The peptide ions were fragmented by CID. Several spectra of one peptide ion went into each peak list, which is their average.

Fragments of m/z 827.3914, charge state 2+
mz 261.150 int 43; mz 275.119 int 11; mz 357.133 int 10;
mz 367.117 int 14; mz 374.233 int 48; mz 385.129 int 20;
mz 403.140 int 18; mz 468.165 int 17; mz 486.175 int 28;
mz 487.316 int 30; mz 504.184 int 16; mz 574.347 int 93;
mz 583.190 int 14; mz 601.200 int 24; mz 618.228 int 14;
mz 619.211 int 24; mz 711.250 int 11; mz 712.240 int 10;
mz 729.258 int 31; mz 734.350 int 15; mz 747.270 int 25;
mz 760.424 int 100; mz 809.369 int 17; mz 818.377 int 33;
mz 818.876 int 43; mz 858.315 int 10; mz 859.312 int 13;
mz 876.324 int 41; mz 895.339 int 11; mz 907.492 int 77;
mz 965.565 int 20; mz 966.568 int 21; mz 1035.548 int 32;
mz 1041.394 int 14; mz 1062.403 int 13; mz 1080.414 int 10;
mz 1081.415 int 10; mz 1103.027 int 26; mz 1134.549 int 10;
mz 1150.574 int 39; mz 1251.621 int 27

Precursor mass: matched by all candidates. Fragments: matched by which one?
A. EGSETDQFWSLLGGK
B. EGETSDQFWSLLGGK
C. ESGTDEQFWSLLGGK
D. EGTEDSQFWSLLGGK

A, namely EGSETDQFWSLLGGK.

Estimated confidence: 99%
Fragment assignments: [(760.424, "y_7"), (574.347, "y_6"), (907.492, "y_8"), (374.233, "y_4"), (261.150, "y_3"), (818.876, "parent-NH3++"), (876.324, "b_8-H2O"), (1150.574, "y_10"), (818.377, "parent-H2O++"), (1035.548, "y_9"), (729.258, "b_7-H2O"), (487.316, "y_5"), (486.175, "b_5-H2O"), (1251.621, "y_11"), (747.270, "b_7"), (619.211, "b_6"), (601.200, "b_6-H2O"), (385.129, "b_4-H2O"), (403.140, "b_4"), (504.184, "b_5"), (734.350, "y_13++"), (1062.403, "b_9-H2O"), (1081.415, "b_9 M+1"), (1080.414, "b_9")]